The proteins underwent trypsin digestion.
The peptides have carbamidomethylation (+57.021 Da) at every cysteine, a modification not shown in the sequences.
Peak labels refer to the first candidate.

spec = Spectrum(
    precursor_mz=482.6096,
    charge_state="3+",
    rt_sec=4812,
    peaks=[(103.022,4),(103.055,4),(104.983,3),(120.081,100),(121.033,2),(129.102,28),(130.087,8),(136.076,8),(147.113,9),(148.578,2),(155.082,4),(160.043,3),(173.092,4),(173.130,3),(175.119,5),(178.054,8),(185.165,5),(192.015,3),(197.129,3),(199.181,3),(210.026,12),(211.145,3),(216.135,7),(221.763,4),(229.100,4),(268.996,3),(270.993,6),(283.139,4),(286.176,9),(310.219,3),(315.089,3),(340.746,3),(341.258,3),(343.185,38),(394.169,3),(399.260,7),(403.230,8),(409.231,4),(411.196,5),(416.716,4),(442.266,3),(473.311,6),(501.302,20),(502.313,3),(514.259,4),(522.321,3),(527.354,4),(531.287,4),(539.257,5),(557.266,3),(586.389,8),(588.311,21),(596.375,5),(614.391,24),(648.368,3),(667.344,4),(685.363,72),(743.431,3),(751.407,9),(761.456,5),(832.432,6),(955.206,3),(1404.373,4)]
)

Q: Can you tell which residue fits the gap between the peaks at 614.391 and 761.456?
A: The observed gap, 147.065, agrees with the residue mass of phenylalanine (F), 147.068.

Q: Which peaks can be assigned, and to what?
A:
147.113 y1+
403.230 y4+
531.287 y5+
588.311 y6+
685.363 y7+
343.185 y7++
832.432 y8+
416.716 y8++
216.135 b2+
501.302 b5+
614.391 b6+
761.456 b7+
129.102 y1-H2O+
130.087 y1-NH3+
514.259 y5-NH3+
596.375 b6-H2O+
473.311 a5+
586.389 a6+
155.082 internal PG
173.092 internal TA
283.139 internal PGQ
286.176 internal TAI
399.260 internal TAII
411.196 internal PGQGA
539.257 internal PGQGAQ
120.081 imm(F)

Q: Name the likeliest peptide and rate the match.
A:
1. SKTAIIFPGQGAQK, 99%